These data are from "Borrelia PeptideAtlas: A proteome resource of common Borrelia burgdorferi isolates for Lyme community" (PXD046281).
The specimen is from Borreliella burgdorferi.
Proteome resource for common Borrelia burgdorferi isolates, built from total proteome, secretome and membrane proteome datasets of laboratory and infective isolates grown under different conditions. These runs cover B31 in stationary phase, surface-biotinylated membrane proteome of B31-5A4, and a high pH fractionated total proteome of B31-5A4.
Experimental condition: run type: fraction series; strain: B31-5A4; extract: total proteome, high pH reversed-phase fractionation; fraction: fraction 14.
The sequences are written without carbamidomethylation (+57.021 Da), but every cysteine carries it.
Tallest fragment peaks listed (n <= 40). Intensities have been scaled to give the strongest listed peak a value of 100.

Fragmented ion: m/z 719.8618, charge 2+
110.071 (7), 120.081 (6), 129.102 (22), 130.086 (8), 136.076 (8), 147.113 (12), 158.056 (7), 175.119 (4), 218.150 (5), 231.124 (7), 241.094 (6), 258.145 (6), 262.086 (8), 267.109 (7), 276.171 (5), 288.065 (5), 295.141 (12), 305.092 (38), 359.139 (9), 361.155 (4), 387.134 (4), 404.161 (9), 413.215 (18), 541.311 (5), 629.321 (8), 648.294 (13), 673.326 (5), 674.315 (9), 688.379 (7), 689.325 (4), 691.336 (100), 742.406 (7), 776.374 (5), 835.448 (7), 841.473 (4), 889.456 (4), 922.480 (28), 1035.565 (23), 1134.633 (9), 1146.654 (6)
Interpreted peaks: y7 (922.480), y8 (1035.565), y1-H2O (129.102), y3 (413.215), internal-FF (295.141), y1 (147.113), y9 (1134.633), y1-NH3 (130.086), immonium H (110.071), y6 (835.448), internal-HE (267.109), y5 (688.379), immonium F (120.081), y2-H2O (258.145), y4 (541.311), internal-FK (276.171)
Candidate: (+42.01)-N(+0.98)M(+15.99)VISFFKHEK
Reliability: moderate
Competing matches: (+42.01)-NM(+15.99)VISFFKHEK picked at isotope +1 (very weak)
Neutral mass: 1437.709 Da